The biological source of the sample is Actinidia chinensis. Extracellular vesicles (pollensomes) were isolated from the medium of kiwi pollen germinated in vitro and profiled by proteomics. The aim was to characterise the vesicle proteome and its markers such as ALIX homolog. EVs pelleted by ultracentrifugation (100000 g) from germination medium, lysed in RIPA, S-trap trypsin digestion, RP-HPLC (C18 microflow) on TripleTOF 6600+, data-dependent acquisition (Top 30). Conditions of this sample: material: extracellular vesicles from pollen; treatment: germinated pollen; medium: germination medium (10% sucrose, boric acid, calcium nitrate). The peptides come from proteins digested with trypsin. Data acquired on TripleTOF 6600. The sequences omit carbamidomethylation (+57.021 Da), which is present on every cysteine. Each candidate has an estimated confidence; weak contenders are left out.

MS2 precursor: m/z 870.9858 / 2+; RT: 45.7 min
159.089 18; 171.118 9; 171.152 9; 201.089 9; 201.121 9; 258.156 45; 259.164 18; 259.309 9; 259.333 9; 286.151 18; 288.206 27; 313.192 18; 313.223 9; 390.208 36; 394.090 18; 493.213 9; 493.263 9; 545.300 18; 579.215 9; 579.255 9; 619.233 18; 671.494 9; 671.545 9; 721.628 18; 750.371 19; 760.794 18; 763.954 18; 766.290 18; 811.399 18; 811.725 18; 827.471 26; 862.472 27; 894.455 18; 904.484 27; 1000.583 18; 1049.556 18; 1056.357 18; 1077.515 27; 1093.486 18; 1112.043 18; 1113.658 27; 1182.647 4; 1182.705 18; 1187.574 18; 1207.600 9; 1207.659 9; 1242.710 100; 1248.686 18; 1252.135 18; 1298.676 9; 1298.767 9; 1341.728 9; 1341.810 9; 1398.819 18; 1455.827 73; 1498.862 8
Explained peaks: y4 (390.208), y10 (1000.583), y11 +L (1113.658), y12 +E (1242.710), y14 +GV (1398.819), y15 +G (1455.827), b2 +WV (286.151), a1 (159.089), a2 (258.156), precursor-NH3^2+ (862.472)
Possible sequences:
1. WVGGVELELIAIATGGR (high, 90%)
Modified residues: none
Molecular formula: C79H129N21O23
Precursor error: +0.0 ppm
Matched intensity: 36%
Backbone bonds with an ion: 6 of 16
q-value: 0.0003